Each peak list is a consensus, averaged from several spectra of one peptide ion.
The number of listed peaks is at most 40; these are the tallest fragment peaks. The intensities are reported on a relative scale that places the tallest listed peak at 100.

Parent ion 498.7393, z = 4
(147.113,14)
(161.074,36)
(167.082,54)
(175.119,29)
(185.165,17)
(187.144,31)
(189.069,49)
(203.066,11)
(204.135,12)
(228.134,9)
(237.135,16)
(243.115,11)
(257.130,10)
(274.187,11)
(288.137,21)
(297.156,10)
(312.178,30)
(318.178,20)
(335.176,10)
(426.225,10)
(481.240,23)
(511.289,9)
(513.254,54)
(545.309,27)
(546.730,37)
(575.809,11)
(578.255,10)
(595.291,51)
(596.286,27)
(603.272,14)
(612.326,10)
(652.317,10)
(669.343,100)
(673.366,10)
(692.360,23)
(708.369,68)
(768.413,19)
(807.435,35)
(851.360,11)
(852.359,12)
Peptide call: QMN(deam)DEIHQNLVGVSNHR 55%; alternatively QMNDEIHQN(deam)LVGVSNHR 35%
Source protein: Pyruvate formate-lyase 1-activating enzyme (pflA, P0A9N4)
Interpreted peaks for the leading candidate:
ion	m/z
y1	175.119
y4++	257.130
y2	312.178
y6++	335.176
y3	426.225
y4	513.254
y5-NH3	595.291
y5-NH3 iso1	596.286
y5	612.326
y6-NH3	652.317
y6	669.343
y7	768.413

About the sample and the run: Material from Escherichia coli was analysed. Acquired with HCD fragmentation.